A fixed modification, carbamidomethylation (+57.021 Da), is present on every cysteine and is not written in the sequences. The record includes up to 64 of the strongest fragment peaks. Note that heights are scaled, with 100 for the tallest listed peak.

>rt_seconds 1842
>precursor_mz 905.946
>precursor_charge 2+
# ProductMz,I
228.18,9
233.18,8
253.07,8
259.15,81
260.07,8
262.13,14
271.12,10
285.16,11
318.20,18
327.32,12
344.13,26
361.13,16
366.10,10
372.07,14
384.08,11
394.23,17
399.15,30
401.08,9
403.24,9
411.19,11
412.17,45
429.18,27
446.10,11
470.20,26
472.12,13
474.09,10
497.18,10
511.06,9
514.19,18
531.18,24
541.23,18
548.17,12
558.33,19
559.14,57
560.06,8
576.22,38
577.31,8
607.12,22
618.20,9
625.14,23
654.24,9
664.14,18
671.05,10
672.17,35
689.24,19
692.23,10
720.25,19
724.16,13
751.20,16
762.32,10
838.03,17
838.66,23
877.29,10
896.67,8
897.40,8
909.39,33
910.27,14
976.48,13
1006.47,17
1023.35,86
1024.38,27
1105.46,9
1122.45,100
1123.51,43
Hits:
1) SGNLGFIVNASSGHAHDK, 99%
Matched intensity: 61% | Backbone bonds with an ion: 13 of 17 | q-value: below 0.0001 | Protein: Uncharacterized protein YdhF (ydhF, O05497) | Protein's organism: Bacillus subtilis
Peak annotations: 262.13 y2+ | 399.15 y3+ | 470.20 y4+ | 607.12 y5+ | 664.14 y6+ | 751.20 y7+ | 909.39 y9+ | 1023.35 y10+ | 1122.45 y11+ | 259.15 b3+ | 372.07 b4+ | 429.18 b5+ | 576.22 b6+ | 689.24 b7+ | 1105.46 y11-NH3+ | 411.19 b5-H2O+ | 412.17 b5-NH3+ | 559.14 b6-NH3+ | 344.13 a4+ | 401.08 a5+ | 548.17 a6+ | 560.06 b6-NH3+ iso1 | 577.31 b6+ iso1 | 910.27 y9+ iso1 | 1024.38 y10+ iso1 | 1123.51 y11+ iso1

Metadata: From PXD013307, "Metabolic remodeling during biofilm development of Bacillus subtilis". Origin (species): Bacillus subtilis subsp. subtilis NCIB 3610 = ATCC 6051 = DSM 10. Conditions of this sample: strain: NCIB 3610; material: pellicle biofilm cells; time: 28 h. Protein cleavage by trypsin. Fragmentation | HCD. Fragment tolerance: 0.5 m/z.